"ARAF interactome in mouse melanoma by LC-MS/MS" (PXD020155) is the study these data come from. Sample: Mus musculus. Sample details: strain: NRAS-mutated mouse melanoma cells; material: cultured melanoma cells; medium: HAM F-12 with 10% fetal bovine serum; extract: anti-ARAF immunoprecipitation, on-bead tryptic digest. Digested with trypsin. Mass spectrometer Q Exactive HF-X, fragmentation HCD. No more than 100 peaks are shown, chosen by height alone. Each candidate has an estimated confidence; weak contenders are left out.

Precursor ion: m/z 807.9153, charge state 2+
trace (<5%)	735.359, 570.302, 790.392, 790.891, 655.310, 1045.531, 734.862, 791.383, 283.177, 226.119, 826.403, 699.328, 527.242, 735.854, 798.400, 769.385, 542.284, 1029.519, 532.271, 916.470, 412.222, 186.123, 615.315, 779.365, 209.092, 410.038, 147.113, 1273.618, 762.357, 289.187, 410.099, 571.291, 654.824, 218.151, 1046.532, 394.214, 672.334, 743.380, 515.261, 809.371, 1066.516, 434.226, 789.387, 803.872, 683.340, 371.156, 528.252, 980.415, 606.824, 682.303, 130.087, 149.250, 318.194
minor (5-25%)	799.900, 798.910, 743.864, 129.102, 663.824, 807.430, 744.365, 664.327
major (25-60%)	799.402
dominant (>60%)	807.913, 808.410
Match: QGRLDELRDQDAAK 0.99
Modifications: none | Elemental formula: C65H111N23O25 | Theoretical neutral mass: 1613.8121 Da | Precursor mass error: +2.4 ppm | Intensity explained: 78% | Bonds covered: 7 of 13 | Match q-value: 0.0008
Matched peaks: 147.113 y1, 218.151 y2, 289.187 y3, 532.271 y5, 916.470 y8, 1045.531 y9, 1273.618 y11, 570.302 b5, 699.328 b6, 542.284 b9^2+, 663.824 b11^2+, 734.862 b13^2+, 129.102 y1-H2O, 130.087 y1-NH3, 735.359 y13-NH3^2+, 682.303 b6-NH3, 1066.516 b9-NH3, 654.824 b11-H2O^2+, 655.310 b11-NH3^2+, 798.910 precursor-H2O^2+, 799.402 precursor-NH3^2+, 807.913 precursor^2+, 664.327 b11^2+ isotope, 799.900 precursor-NH3^2+ isotope, 808.410 precursor^2+ isotope, 1046.532 y9 isotope